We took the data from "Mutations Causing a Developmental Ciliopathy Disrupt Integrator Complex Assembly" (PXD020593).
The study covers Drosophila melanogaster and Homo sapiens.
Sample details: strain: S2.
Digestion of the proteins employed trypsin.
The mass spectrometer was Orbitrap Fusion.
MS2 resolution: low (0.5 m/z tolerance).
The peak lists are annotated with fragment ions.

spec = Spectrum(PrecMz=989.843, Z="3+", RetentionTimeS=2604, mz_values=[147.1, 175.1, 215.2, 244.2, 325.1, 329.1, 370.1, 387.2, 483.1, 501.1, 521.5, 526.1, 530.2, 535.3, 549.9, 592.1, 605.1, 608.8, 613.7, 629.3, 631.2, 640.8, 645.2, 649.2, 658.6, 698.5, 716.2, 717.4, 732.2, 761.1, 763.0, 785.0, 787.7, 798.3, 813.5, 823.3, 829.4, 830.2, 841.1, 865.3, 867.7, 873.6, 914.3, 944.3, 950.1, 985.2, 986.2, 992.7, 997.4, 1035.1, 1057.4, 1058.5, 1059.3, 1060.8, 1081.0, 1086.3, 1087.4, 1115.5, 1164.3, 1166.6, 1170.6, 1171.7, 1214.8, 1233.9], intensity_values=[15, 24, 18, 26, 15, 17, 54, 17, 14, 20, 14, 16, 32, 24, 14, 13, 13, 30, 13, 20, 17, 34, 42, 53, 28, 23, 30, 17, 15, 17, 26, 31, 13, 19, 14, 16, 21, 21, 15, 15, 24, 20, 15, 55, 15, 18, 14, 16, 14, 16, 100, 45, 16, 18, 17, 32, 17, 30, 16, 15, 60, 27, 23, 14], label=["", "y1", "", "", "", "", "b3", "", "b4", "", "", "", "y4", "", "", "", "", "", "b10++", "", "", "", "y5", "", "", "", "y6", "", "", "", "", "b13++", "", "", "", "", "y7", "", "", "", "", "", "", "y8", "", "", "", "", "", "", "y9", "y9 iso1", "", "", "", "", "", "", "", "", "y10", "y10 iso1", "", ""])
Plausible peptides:
1) C[Pyro-carbamidomethyl]LLLPQQM[Oxidation]KDENVQTIIDLADILER, tentative, 55%
2) C[Pyro-carbamidomethyl]LLLP[Oxidation]QQMKDENVQTIIDLADILER, doubtful, 15%
3) something unlisted, doubtful, 30%
Precursor neutral mass: 2966.507 Da